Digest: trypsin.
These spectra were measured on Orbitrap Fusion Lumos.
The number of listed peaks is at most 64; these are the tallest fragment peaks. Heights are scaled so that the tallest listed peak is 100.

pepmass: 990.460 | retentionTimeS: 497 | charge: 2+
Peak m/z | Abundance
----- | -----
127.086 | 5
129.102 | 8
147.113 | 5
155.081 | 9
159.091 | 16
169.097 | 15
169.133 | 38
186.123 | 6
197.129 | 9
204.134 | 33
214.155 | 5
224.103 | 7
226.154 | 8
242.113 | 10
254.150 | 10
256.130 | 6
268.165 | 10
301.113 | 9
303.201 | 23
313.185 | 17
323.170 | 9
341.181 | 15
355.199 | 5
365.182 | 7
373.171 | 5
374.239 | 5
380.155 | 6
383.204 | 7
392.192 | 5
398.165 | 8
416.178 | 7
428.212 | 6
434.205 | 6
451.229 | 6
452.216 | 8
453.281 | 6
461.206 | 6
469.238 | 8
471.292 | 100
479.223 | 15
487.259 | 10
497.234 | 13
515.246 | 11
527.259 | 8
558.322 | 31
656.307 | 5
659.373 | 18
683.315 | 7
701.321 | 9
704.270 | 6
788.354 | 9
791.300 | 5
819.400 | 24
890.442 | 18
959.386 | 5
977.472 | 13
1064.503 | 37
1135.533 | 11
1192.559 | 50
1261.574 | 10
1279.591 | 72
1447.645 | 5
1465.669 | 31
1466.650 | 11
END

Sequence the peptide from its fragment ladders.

The precursor at m/z 990.460 with charge 2+ has a neutral mass of 1978.905 Da.

y-ion ladder, read starting at the C-terminus, from H2O plus a proton (19.018):
y1 147.113: +128.095 = K
y2 204.134: +57.021 = G
y3 303.201: +99.067 = V
y4 374.239: +71.038 = A
y5 471.292: +97.053 = P
y6 558.322: +87.030 = S
y7 659.373: +101.051 = T
y8 819.400: +160.027 = C(+57.02)
y9 890.442: +71.042 = A
y10 977.472: +87.030 = S
y11 1064.503: +87.031 = S
y12 1135.533: +71.030 = A
y13 1192.559: +57.026 = G
y14 1279.591: +87.032 = S
y15 1465.669: +186.078 = W
From the final y ion to the full peptide (MH+): 514.24 = a gap of unknown composition

Start at 1.007 (a proton) and follow the b series from the N-terminus:
b(n) 416.178: +415.171 = a gap of unknown composition
b(n) 515.246: +99.068 = V
b(n) 701.321: +186.075 = W
b(n) 788.354: +87.033 = S

Putting the steps together: [gap 415.171]VWSGASSAC(+57.02)TSPAVGK. This is not a full sequence.

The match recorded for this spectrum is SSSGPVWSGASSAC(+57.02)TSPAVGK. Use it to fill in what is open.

Gap 415.171 -> SSSGP (415.170)
Peptide mass: 1978.905 Da (calculated).

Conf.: near certain, 99%
Matched peaks: int. GP-CO (127.086), y1-H2O (129.102), y1 (147.113), int. GP (155.081), imm(W) (159.091), int. PA (169.097), int. PV-CO (169.133), y2-H2O (186.123), int. PV (197.129), y2 (204.134), int. SGP-H2O (224.103), int. SGP (242.113), int. GPV (254.150), int. SPA (256.130), int. PAV (268.165), b4-H2O (301.113), y3 (303.201), int. SGPV (341.181), int. SPAV (355.199), y4 (374.239), int. PVW (383.204), b5-H2O (398.165), b5 (416.178), y5 (471.292), b6-H2O (497.234), b6 (515.246), int. PVWSG (527.259), y6 (558.322), y7 (659.373), b7-H2O (683.315), b7 (701.321), b8 (788.354), y8 (819.400), y9 (890.442), y10 (977.472), y11 (1064.503), y12 (1135.533), y13 (1192.559), y14-H2O (1261.574), y14 (1279.591), y15 (1465.669)